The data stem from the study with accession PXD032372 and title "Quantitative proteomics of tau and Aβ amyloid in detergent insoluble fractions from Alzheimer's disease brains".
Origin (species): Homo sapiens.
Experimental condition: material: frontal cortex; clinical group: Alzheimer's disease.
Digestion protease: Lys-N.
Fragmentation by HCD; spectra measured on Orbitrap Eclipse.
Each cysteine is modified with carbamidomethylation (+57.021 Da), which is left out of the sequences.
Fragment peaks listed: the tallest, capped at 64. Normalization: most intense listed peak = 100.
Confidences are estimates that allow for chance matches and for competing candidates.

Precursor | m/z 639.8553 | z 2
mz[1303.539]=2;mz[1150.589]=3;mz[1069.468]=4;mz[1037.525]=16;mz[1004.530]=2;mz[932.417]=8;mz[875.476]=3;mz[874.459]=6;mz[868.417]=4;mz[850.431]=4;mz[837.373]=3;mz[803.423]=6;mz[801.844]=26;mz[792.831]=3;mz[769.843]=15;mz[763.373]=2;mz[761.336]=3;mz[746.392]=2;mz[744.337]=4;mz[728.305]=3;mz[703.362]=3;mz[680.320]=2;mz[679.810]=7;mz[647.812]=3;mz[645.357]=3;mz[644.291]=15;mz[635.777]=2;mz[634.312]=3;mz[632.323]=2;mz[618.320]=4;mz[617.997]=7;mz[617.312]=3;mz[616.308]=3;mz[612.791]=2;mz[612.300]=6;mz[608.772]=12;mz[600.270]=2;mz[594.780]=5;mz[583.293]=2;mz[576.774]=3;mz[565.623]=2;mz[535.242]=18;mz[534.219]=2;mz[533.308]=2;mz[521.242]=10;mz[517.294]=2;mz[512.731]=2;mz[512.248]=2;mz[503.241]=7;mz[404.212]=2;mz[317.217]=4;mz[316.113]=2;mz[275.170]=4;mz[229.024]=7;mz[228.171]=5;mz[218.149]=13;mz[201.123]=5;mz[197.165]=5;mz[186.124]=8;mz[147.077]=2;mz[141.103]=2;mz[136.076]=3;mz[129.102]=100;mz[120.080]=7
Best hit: KIYAGTGALEGKA
Match confidence: high, 99%
Modified residues: none; Theoretical neutral mass: 1277.6980 Da; Precursor mass error: -1.5 ppm; Bond coverage: 10 of 12; Species: Homo sapiens
Fragment ions:
mz[1303.539]=2 ?;mz[1150.589]=3 y12+;mz[1069.468]=4 ?;mz[1037.525]=16 y11+;mz[1004.530]=2 b10+;mz[932.417]=8 ?;mz[875.476]=3 ?;mz[874.459]=6 y10+;mz[868.417]=4 ?;mz[850.431]=4 ?;mz[837.373]=3 ?;mz[803.423]=6 y9+;mz[801.844]=26 ?;mz[792.831]=3 ?;mz[769.843]=15 ?;mz[763.373]=2 ?;mz[761.336]=3 ?;mz[746.392]=2 y8+;mz[744.337]=4 ?;mz[728.305]=3 ?;mz[703.362]=3 ?;mz[680.320]=2 ?;mz[679.810]=7 ?;mz[647.812]=3 ?;mz[645.357]=3 y7+;mz[644.291]=15 ?;mz[635.777]=2 ?;mz[634.312]=3 ?;mz[632.323]=2 ?;mz[618.320]=4 ?;mz[617.997]=7 ?;mz[617.312]=3 ?;mz[616.308]=3 ?;mz[612.791]=2 ?;mz[612.300]=6 ?;mz[608.772]=12 ?;mz[600.270]=2 ?;mz[594.780]=5 ?;mz[583.293]=2 ?;mz[576.774]=3 ?;mz[565.623]=2 ?;mz[535.242]=18 ?;mz[534.219]=2 ?;mz[533.308]=2 b5+;mz[521.242]=10 ?;mz[517.294]=2 y5+;mz[512.731]=2 ?;mz[512.248]=2 ?;mz[503.241]=7 ?;mz[404.212]=2 y4+;mz[317.217]=4 ?;mz[316.113]=2 ?;mz[275.170]=4 y3+;mz[229.024]=7 ?;mz[228.171]=5 ?;mz[218.149]=13 y2+;mz[201.123]=5 y2-NH3+;mz[197.165]=5 ?;mz[186.124]=8 ?;mz[147.077]=2 ?;mz[141.103]=2 ?;mz[136.076]=3 imm Y;mz[129.102]=100 ?;mz[120.080]=7 ?
Apparently also in the isolation window: KGNAM[+15.9949]VEEGHFAAEDVKA/3 at m/z 640.30, with b2+ 186.124, y3+ 317.217, y6+ 632.323, y7+ 703.362, y8+ 850.431, b10+ 1069.468